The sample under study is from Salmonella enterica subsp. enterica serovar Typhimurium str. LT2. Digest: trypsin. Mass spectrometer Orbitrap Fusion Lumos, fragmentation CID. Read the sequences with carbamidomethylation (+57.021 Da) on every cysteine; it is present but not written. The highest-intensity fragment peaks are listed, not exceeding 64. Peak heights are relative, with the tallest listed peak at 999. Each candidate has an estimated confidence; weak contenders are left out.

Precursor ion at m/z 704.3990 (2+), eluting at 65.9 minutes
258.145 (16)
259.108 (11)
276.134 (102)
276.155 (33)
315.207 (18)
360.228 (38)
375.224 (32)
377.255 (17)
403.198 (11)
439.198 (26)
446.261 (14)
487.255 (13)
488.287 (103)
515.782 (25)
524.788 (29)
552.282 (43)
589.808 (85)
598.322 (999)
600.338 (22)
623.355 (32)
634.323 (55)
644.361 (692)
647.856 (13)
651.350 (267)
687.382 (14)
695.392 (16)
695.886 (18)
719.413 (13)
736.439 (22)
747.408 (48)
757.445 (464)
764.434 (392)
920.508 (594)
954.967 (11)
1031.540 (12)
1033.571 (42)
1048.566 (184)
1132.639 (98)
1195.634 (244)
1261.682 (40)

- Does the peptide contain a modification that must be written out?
  No modification to report.

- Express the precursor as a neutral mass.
  1406.783 Da [(m/z − 1.00728) × 2].

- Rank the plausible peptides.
  LVFQYLPTAVEK, probability 0.99

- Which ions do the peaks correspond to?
  598.322: y10 2+
644.361: y6
920.508: y8
757.445: y7
764.434: b6
651.350: b5
1195.634: y10
1048.566: y9
488.287: b4
276.134: int(FQ)
1132.639: b10
589.808: y10-NH3 2+
634.323: b5-NH3
747.408: b6-NH3
552.282: int(FQYL)
1033.571: b9
1261.682: b11
360.228: b3
276.155: y2
375.224: y3
623.355: a5
524.788: y9 2+
439.198: int(FQY)
515.782: y9-H2O 2+
736.439: a6
695.886: precursor-NH3 2+
695.392: precursor-H2O 2+
258.145: y2-H2O
446.261: y4
647.856: y11 2+
1031.540: y9-NH3

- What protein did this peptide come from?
  1-propanol dehydrogenase PduQ (pduQ, Q9XDN0, Salmonella typhimurium), residues 203 to 214; number of other genes with the same peptide: 14.

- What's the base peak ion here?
  m/z 598.322 corresponds to y10 2+, i.e. the last 10 residues (FQYLPTAVEK), charge 2+.